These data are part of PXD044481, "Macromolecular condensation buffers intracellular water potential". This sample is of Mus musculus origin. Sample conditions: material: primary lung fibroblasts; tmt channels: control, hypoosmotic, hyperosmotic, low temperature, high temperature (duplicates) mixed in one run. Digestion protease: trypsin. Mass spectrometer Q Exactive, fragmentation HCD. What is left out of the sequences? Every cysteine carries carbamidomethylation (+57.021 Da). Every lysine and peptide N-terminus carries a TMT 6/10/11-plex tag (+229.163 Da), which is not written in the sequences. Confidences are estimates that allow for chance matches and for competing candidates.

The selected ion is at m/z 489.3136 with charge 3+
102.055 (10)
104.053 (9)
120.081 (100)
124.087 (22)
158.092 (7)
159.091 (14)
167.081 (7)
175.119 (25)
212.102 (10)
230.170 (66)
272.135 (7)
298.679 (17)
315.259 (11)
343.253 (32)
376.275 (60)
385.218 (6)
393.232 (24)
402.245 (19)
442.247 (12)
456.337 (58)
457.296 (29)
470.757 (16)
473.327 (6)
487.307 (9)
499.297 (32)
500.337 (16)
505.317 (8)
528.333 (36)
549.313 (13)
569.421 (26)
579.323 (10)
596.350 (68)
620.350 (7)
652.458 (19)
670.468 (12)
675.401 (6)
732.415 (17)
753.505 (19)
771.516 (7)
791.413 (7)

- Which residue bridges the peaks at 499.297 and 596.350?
  For a gap of 97.053, the match is proline (P), with residue mass 97.053.

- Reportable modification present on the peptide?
  No, none.

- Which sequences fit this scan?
  ILITTVPPNLR
Est. probability: 0.99

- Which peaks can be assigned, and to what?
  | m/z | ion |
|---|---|
| 158.092 | y1-NH3 |
| 175.119 | y1 |
| 212.102 | int PN |
| 230.170 | tag ion |
| 298.679 | y5(2+) |
| 315.259 | a1 |
| 343.253 | b1 |
| 385.218 | y3-NH3 |
| 402.245 | y3 |
| 456.337 | b2 |
| 499.297 | y4 |
| 569.421 | b3 |
| 579.323 | y5-NH3 |
| 596.350 | y5 |
| 652.458 | b4-H2O |
| 670.468 | b4 |
| 753.505 | b5-H2O |
| 771.516 | b5 |
Further peaks fit a co-eluting peptide: LNAFGNAFLNR/3 at m/z 489.27, with b2 457.296, b3 528.333, y4 549.313, y5 620.350, b4 675.401, y7 791.413